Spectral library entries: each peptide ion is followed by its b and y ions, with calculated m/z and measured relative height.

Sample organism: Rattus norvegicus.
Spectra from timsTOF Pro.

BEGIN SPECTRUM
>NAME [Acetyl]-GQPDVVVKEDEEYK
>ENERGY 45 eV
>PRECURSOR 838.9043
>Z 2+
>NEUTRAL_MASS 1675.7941
310.176 : 68 y2
439.219 : 55 y3
568.261 : 80 y4
638.314 : 28 b6
683.288 : 42 y5
737.383 : 9 b7
812.331 : 100 y6
940.426 : 69 y7
1039.494 : 92 y8
1138.563 : 44 y9
1237.631 : 37 y10
1352.658 : 44 y11
1367.633 : 41 b12
1449.711 : 73 y12
1530.696 : 27 b13
END SPECTRUM

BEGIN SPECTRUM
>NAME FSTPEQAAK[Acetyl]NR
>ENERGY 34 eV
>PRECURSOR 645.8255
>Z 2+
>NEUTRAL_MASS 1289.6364
235.108 : 65 b2
289.162 : 28 y2
336.155 : 48 b3
459.267 : 46 y3
530.305 : 56 y4
601.342 : 67 y5
729.400 : 100 y6
858.443 : 37 y7
955.496 : 90 y8
1056.543 : 37 y9
1143.575 : 32 y10
END SPECTRUM

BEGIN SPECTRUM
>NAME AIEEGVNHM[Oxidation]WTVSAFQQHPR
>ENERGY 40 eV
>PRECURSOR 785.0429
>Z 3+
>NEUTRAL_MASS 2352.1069
272.172 : 44 y2
314.171 : 78 b3
443.214 : 51 b4
485.746 : 62 y8^2
500.235 : 58 b5
537.289 : 53 y4
585.804 : 83 y10^2
599.304 : 59 b6
642.788 : 93 b11^2
665.348 : 50 y5
692.322 : 41 b12^2
713.346 : 41 b7
735.838 : 58 b13^2
752.362 : 36 y12^2
812.416 : 89 y6
820.891 : 73 y13^2
850.405 : 52 b8
877.913 : 100 y14^2
883.453 : 21 y7
955.958 : 57 y16^2
970.485 : 77 y8
1020.479 : 53 y17^2
1069.554 : 54 y9
1085.000 : 69 y18^2
1284.568 : 44 b11
1383.636 : 39 b12
END SPECTRUM

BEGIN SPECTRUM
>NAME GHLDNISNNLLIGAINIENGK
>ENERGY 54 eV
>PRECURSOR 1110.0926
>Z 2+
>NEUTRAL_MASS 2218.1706
308.172 : 100 b3
423.199 : 56 b4
447.220 : 71 y4
560.304 : 97 y5
650.326 : 11 b6
674.347 : 99 y6
787.431 : 51 y7
858.468 : 47 y8
915.489 : 61 y9
1028.573 : 91 y10
1141.658 : 44 y11
1191.612 : 37 b11
1304.696 : 47 b12
1361.717 : 72 b13
1432.754 : 38 b14
END SPECTRUM

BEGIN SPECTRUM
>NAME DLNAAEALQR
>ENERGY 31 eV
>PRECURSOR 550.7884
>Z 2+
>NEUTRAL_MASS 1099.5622
229.118 : 14 b2
303.178 : 61 y2
343.161 : 54 b3
414.198 : 25 b4
416.262 : 39 y3
485.235 : 38 b5
487.299 : 40 y4
614.278 : 36 b6
616.341 : 67 y5
687.378 : 100 y6
758.416 : 60 y7
872.458 : 35 y8
END SPECTRUM